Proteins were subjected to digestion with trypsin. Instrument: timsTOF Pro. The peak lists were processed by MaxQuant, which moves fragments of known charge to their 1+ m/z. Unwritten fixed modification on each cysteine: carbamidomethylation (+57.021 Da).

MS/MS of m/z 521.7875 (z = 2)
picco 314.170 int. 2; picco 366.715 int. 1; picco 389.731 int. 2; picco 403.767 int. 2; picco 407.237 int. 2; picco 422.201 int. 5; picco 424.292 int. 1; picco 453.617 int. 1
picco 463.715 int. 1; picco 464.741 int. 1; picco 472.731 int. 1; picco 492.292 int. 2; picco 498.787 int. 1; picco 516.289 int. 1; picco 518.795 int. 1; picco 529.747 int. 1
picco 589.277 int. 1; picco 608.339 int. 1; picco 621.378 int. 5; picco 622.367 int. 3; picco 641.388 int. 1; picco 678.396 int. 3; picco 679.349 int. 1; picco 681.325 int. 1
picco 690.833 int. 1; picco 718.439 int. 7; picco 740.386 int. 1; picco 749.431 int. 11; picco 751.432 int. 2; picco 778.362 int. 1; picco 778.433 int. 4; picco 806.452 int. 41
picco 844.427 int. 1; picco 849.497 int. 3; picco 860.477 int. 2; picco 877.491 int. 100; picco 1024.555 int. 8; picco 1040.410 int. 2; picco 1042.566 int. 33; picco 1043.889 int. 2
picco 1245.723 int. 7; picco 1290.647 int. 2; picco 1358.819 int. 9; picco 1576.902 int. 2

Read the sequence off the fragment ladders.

For the precursor at m/z 521.7875 in charge state 2+, the neutral mass is 1041.560 Da.

b-ion series, N-terminus onward, starting at 1.007 (a proton):
b(n) 407.237: +406.230 = unidentified residues
b(n) 621.378: +214.141 = a gap consistent with L/I + T
b(n) 678.396: +57.018 = G
b(n) 749.431: +71.035 = A
b(n) 806.452: +57.021 = G
b(n) 877.491: +71.039 = A
Subtracting water and the last b ion from MH+: 147.07 = F

Sequence with mass gaps: (406.230 Da)(214.141 Da)GAGAF.

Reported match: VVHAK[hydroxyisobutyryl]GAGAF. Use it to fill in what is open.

The gap of 406.230 is VVHA, calculated 406.233.
The gap of 214.141 is K[hydroxyisobutyryl], calculated 214.132.
Calculated mass 1041.561 Da; observed 1041.560 Da.

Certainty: very likely
Peak annotations: 422.201 y5+ | 844.427 y8+ +HAK[hydroxyisobutyryl] | 407.237 b4+ | 621.378 b5+ +K[hydroxyisobutyryl] | 678.396 b6+ +G | 749.431 b7+ +A | 806.452 b8+ +G | 877.491 b9+ +A | 860.477 b9-NH3+ | 849.497 a9+ | 1042.566 precursor+